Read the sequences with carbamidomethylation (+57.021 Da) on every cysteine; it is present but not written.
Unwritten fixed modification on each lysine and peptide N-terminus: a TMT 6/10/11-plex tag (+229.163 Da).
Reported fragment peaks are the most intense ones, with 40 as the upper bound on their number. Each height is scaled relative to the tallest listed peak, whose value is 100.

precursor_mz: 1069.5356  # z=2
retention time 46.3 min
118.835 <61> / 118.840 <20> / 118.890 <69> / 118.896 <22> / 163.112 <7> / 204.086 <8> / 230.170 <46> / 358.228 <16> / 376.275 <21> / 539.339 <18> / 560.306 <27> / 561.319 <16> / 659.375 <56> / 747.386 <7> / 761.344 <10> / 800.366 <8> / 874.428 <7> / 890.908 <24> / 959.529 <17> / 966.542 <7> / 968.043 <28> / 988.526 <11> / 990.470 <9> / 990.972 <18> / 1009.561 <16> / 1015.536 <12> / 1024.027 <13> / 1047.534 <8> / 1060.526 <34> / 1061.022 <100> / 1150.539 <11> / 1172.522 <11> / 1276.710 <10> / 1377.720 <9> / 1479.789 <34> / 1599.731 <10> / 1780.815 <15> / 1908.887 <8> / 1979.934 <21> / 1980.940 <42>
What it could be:
- QNCELFEQLGEYK with a sodium ion in place of a proton (+21.982 Da); the site is not settled [90%]
Fragment annotation:
m/z 230.17: whole tag
m/z 358.23: b1
m/z 376.28: y1
m/z 539.34: y2
m/z 761.34: b4
m/z 874.43: b5
m/z 966.54: y6
m/z 1060.53: prec-H2O++
m/z 1061.02: prec-NH3++
m/z 1172.52: b7
m/z 1377.72: y9
m/z 1599.73: b11

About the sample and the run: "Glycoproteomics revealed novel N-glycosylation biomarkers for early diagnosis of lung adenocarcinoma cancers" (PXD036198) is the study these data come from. organism=Homo sapiens. The study asked whether plasma protein N-glycosylation sites can serve as biomarkers for early diagnosis of lung adenocarcinoma. Plasma from stage I lung adenocarcinoma patients and healthy controls was TMT-labelled, enriched for N-glycopeptides and analysed by LC-MS/MS. Only a few fraction runs of one multiplexed set are deposited here. The sample: material: blood plasma; extract: HILIC-enriched N-glycopeptides, deglycosylated with PNGase F; mixed groups: stage I lung adenocarcinoma and healthy controls. Enzyme: trypsin. Spectra were recorded on Q Exactive HF using HCD fragmentation.